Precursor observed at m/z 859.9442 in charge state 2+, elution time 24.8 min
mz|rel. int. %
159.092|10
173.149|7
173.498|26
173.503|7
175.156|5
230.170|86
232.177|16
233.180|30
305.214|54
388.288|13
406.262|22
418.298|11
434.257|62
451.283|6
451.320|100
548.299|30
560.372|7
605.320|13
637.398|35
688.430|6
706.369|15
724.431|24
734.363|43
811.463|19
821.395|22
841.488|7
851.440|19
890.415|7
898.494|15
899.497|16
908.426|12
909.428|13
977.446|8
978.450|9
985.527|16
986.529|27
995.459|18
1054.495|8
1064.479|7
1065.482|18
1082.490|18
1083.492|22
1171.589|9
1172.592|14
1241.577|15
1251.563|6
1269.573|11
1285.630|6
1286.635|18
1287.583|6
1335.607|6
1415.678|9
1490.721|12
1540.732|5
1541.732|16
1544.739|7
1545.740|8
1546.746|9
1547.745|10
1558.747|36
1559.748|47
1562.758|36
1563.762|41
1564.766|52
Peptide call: (+304.21)-ENGESSSSWK(+304.21) (very high)
Theoretical neutral mass: 1717.8768 Da; Error: -1.7 ppm; Intensity explained: 49%; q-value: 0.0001; Source protein: calcium/calmodulin-dependent protein kinase (Camk1d, A6JLY7); Organism: Rattus norvegicus; Neutral mass: 1717.874 Da; Order taken from the database: none
Peak identities: {"451.320": "y1 +K(+304.21)", "637.398": "y2 +W", "724.431": "y3 +S", "811.463": "y4 +S", "898.494": "y5 +S", "985.527": "y6 +S", "1171.589": "y8 +GE", "1285.630": "y9 +N", "434.257": "b1 +(+304.21)-E", "548.299": "b2 +N", "605.320": "b3 +G", "734.363": "b4 +E", "821.395": "b5 +S", "908.426": "b6 +S", "995.459": "b7 +S", "1082.490": "b8 +S", "890.415": "b6-H2O", "977.446": "b7-H2O", "1064.479": "b8-H2O", "406.262": "a1", "706.369": "a4", "1054.495": "a8", "159.092": "imm. W", "305.214": "whole tag", "899.497": "y5 M+1", "909.428": "b6 M+1", "978.450": "b7-H2O M+1", "1083.492": "b8 M+1"}

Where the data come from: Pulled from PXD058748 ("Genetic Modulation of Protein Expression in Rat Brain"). This sample is of Rattus norvegicus origin. Conditions of this sample: material: whole brain. Cleavage enzyme: trypsin. Fragmentation by HCD; spectra measured on Orbitrap Fusion.